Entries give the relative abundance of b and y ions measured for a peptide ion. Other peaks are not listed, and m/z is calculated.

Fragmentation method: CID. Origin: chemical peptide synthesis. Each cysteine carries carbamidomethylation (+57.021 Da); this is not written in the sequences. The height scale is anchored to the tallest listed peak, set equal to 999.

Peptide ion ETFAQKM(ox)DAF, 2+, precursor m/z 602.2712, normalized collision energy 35
231.098 / 18 = b2
237.123 / 57 = y2
314.144 / 40 = y5++
352.150 / 18 = y3
353.182 / 2 = b6++
378.166 / 37 = b3
378.173 / 37 = y6++
413.692 / 54 = y7++
449.203 / 63 = b4
484.213 / 80 = b8++
487.226 / 153 = y8++
499.186 / 31 = y4
519.732 / 999 = b9++
537.750 / 14 = y9++
577.262 / 100 = b5
627.281 / 377 = y5
705.357 / 16 = b6
755.339 / 195 = y6
826.376 / 151 = y7
852.392 / 23 = b7
967.419 / 61 = b8
973.445 / 93 = y8
1038.456 / 196 = b9
1074.492 / 1 = y9

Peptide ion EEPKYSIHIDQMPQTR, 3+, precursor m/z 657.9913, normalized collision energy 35
202.616 / 1 = y3++
251.143 / 34 = y4++
259.092 / 56 = b2
276.167 / 13 = y2
324.155 / 6 = b5++
356.145 / 8 = b3
367.671 / 7 = b6++
380.692 / 16 = y6++
404.225 / 5 = y3
424.213 / 10 = b7++
438.206 / 10 = y7++
484.240 / 377 = b4
492.743 / 119 = b8++
494.748 / 65 = y8++
501.278 / 467 = y4
549.285 / 68 = b9++
563.277 / 216 = y9++
619.819 / 46 = y10++
632.318 / 161 = y5
647.304 / 19 = b5
663.335 / 65 = y11++
670.828 / 44 = b11++
734.336 / 8 = b6
736.348 / 136 = b12++
744.867 / 423 = y12++
760.377 / 278 = y6
784.874 / 12 = b13++
808.914 / 46 = y13++
847.420 / 29 = b7
848.904 / 28 = b14++
857.441 / 999 = y14++
875.404 / 470 = y7
899.427 / 20 = b15++
984.479 / 36 = b8
988.488 / 226 = y8
1125.547 / 12 = y9
1238.631 / 4 = y10
1325.663 / 2 = y11
1340.648 / 2 = b11
1488.726 / 4 = y12

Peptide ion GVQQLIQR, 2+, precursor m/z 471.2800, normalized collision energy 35
157.097 / 63 = b2
175.119 / 197 = y1
265.176 / 1 = y4++
285.156 / 130 = b3
303.178 / 466 = y2
329.206 / 4 = y5++
393.235 / 999 = y6++
413.214 / 68 = b4
416.262 / 553 = y3
442.769 / 18 = y7++
526.298 / 359 = b5
529.346 / 204 = y4
639.382 / 339 = b6
657.404 / 393 = y5
767.441 / 319 = b7
785.463 / 184 = y6

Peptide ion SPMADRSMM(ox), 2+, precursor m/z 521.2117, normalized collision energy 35
166.053 / 379 = y1
185.092 / 117 = b2
297.094 / 95 = y2
316.133 / 134 = b3
328.131 / 11 = y5++
363.649 / 25 = y6++
373.169 / 100 = b7++
384.126 / 115 = y3
387.170 / 208 = b4
429.169 / 564 = y7++
438.689 / 237 = b8++
477.696 / 689 = y8++
502.197 / 137 = b5
540.227 / 136 = y4
655.254 / 658 = y5
658.298 / 139 = b6
726.291 / 999 = y6
745.330 / 154 = b7
857.331 / 560 = y7
876.370 / 883 = b8
954.384 / 18 = y8

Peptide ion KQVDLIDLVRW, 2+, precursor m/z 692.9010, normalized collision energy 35
205.097 / 26 = y1
257.161 / 62 = b2
349.216 / 1 = b6++
356.229 / 101 = b3
361.198 / 222 = y2
401.235 / 2 = y6++
406.729 / 5 = b7++
460.267 / 144 = y3
463.271 / 3 = b8++
471.256 / 302 = b4
512.805 / 3 = b9++
564.824 / 3 = y9++
573.351 / 999 = y4
584.340 / 188 = b5
590.856 / 628 = b10++
628.854 / 71 = y10++
688.378 / 111 = y5
697.424 / 31 = b6
801.462 / 578 = y6
812.451 / 506 = b7
914.546 / 747 = y7
925.535 / 84 = b8
1024.604 / 172 = b9
1029.573 / 717 = y8
1128.641 / 974 = y9
1180.705 / 10 = b10
1256.700 / 600 = y10

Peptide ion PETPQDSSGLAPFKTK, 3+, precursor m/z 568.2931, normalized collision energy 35
188.631 / 1 = y3++
227.103 / 141 = b2
248.160 / 20 = y2
262.166 / 2 = y4++
310.692 / 143 = y5++
328.150 / 131 = b3
346.211 / 87 = y6++
376.255 / 14 = y3
402.753 / 13 = y7++
425.203 / 3 = b4
431.263 / 70 = y8++
474.779 / 74 = y9++
523.324 / 32 = y4
553.262 / 67 = b5
575.809 / 21 = y11++
620.377 / 623 = y5
639.838 / 26 = y12++
668.289 / 93 = b6
688.364 / 612 = y13++
691.414 / 230 = y6
728.359 / 3 = b14++
738.888 / 999 = y14++
755.321 / 18 = b7
778.883 / 30 = b15++
803.410 / 183 = y15++
804.498 / 90 = y7
842.353 / 14 = b8
861.519 / 68 = y8
899.374 / 195 = b9
948.551 / 30 = y9
1012.458 / 50 = b10
1035.583 / 13 = y10
1083.495 / 32 = b11
1150.610 / 10 = y11
1180.548 / 1 = b12
1278.669 / 1 = y12
1327.616 / 3 = b13
1375.722 / 1 = y13

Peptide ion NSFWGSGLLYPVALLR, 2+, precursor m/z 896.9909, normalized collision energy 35
288.203 / 15 = y2
349.151 / 67 = b3
401.287 / 37 = y3
472.324 / 42 = y4
529.342 / 2 = y9++
535.230 / 35 = b4
557.853 / 5 = y10++
571.393 / 32 = y5
592.251 / 33 = b5
601.369 / 2 = y11++
668.445 / 776 = y6
679.283 / 28 = b6
722.919 / 217 = y13++
736.305 / 37 = b7
796.453 / 57 = y14++
831.509 / 999 = y7
849.389 / 137 = b8
944.593 / 630 = y8
962.473 / 262 = b9
1057.677 / 91 = y9
1114.698 / 148 = y10
1125.536 / 253 = b10
1201.730 / 66 = y11
1222.589 / 20 = b11
1258.752 / 268 = y12
1321.658 / 23 = b12
1392.695 / 28 = b13
1444.831 / 77 = y13
1505.779 / 56 = b14
1591.900 / 4 = y14
1618.863 / 34 = b15

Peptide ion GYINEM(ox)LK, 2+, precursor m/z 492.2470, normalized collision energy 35
147.113 / 139 = y1
221.092 / 359 = b2
260.197 / 610 = y2
334.176 / 319 = b3
382.205 / 521 = y6++
407.232 / 164 = y3
448.219 / 185 = b4
463.736 / 764 = y7++
536.275 / 185 = y4
577.262 / 68 = b5
650.318 / 999 = y5
724.297 / 404 = b6
763.402 / 948 = y6
837.381 / 182 = b7
926.465 / 10 = y7